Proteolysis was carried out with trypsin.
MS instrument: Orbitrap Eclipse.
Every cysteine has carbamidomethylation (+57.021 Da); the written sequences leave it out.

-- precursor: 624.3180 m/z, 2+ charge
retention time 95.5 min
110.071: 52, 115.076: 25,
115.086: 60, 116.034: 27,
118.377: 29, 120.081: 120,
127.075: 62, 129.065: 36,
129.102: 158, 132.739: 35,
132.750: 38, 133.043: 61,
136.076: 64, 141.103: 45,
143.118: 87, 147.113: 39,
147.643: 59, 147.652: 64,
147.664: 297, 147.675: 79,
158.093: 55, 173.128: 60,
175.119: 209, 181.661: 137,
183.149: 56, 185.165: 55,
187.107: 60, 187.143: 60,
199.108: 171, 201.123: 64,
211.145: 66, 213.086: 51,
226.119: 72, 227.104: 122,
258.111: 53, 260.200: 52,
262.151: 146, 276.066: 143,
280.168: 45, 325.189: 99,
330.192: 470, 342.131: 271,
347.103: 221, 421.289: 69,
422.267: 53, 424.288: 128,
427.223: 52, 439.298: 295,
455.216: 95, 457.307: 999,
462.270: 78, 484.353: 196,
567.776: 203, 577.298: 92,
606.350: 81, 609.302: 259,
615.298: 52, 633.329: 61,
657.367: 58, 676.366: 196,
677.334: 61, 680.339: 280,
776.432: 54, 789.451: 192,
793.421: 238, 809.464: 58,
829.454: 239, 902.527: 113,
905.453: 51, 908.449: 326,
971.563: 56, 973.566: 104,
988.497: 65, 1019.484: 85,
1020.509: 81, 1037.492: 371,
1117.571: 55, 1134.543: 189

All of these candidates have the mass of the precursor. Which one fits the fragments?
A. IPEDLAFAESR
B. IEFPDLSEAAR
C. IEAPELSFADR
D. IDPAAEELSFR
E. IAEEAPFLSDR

IPEDLAFAESR, option A. In terms of matched b and y ions, the counts are 11 for A, 3 for B, 3 for C, 3 for D and 3 for E.

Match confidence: 0.99
Annotated peaks:
Imm-F	120.081
y1-NH3+	158.093
y1+	175.119
a2+	183.149
b2+	211.145
y2+	262.151
internal-PED	342.131
a4+	427.223
b4+	455.216
y10++	567.776
y5+	609.302
y6+	680.339
y7+	793.421
y8+	908.449
y9-H2O+	1019.484
y9+	1037.492
y10+	1134.543
Apparently also in the isolation window: CDALLVDTVSR, charge 2, m/z 624.82; its peaks: b2+ 276.066, b3+ 347.103, y4+ 462.270, y5+ 577.298, y6+ 676.366, y7+ 789.451, y8+ 902.527, y9+ 973.566